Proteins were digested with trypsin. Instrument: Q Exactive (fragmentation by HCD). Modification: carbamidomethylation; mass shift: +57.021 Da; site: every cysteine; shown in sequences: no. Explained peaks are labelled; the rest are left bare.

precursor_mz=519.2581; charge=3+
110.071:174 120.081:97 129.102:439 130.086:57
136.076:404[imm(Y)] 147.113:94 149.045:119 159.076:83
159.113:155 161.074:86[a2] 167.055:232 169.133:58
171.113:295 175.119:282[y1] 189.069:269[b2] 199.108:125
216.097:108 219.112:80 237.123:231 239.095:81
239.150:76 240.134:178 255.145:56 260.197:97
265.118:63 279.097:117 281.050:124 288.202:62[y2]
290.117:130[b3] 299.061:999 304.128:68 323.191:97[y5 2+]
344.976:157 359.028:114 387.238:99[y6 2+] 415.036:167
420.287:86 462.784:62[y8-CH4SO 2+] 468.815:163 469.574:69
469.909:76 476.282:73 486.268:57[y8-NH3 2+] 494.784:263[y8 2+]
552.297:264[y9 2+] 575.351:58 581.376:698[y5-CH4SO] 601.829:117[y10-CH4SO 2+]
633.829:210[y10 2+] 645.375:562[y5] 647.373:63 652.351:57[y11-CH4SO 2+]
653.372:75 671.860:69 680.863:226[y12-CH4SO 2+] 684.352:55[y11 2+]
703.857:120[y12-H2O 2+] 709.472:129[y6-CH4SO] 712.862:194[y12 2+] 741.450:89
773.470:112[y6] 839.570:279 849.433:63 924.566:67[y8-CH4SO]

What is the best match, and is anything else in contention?
MGTYDSQKPM(+15.99)IIR (0.99)